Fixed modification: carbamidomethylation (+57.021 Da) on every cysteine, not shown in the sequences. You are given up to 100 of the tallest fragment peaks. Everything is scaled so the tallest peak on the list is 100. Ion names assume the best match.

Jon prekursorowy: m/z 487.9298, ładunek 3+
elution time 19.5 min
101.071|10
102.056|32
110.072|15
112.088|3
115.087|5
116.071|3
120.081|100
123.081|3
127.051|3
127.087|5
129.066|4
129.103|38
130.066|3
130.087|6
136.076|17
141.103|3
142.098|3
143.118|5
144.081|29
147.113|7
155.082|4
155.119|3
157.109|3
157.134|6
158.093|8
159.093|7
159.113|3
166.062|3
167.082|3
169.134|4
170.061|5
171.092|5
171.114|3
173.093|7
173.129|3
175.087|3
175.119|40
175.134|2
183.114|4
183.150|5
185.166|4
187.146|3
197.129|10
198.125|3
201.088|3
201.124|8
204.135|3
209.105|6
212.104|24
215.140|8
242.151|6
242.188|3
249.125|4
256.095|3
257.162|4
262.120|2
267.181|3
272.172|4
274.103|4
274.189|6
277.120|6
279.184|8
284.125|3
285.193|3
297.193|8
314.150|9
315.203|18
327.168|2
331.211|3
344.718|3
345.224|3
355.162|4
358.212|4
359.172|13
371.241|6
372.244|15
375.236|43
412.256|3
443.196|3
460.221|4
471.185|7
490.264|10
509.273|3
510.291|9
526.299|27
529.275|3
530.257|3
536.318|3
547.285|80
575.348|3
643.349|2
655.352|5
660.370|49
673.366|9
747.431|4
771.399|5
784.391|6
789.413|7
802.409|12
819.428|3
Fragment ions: 175.12 (y(1) +R), 274.19 (y(2) +V), 375.24 (y(3) +T), 490.26 (y(4) +D), 547.29 (y(5) +G), 660.37 (y(6) +I), 789.41 (y(7) +E), 315.20 (b(3) +KSV), 412.26 (b(4) +P), 526.30 (b(5) +N), 673.37 (b(6) +F), 802.41 (b(7) +E), 157.11 (y(1)-H2O), 158.09 (y(1)-NH3), 257.16 (y(2)-NH3), 358.21 (y(3)-NH3), 529.28 (y(5)-H2O), 530.26 (y(5)-NH3), 771.40 (y(7)-H2O), 198.13 (b(2)-H2O), 297.19 (b(3)-H2O), 509.27 (b(5)-NH3), 655.35 (b(6)-H2O), 143.12 (internal-IG-CO), 169.13 (internal-VP-CO), 171.11 (internal-IG), 173.13 (internal-TV-CO), 183.11 (internal-TV-H2O), 197.13 (internal-VP), 201.12 (internal-TV), 212.10 (internal-PN), 249.13 (internal-FE-CO), 256.10 (internal-GDT-H2O), 262.12 (internal-NF), 274.10 (internal-GDT), 277.12 (internal-FE), 359.17 (internal-PNF), 102.06 (imm E), 112.09 (imm R-NH3), 120.08 (imm F)
Assignment: KSVPNFEIGDTVR (prob. 99%)
Modified residues: none
Chemical formula: C64H104N18O21
Precursor error: +3.6 ppm
Intensity explained: 62%
Bond coverage: 10 of 12
Protein match: Large ribosomal subunit protein bL19 (rplS, A0A0K2GG95)
Neutral mass: 1460.768 Da
Order taken from the database: K1-V3

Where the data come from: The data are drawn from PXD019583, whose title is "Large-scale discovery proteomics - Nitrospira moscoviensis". Biological source: Nitrospira moscoviensis. Deep discovery proteomics of the nitrite-oxidizing bacterium Nitrospira moscoviensis grown on nitrite in a membrane bioreactor, to confirm expression of a genome-scale metabolic model. A soluble/whole-cell protein digest was split into 8 high pH reversed-phase fractions, and a membrane protein fraction was digested with five protease schemes; each was injected in duplicate. Recorded for this sample: strain: M-1; genome: NZ_CP011801.1; material: cells; medium: NOB mineral salts medium with nitrite; setting: membrane bioreactor, steady state; extract: membrane protein fraction (DDM solubilised). Protease: trypsin. Spectra were acquired on Q Exactive.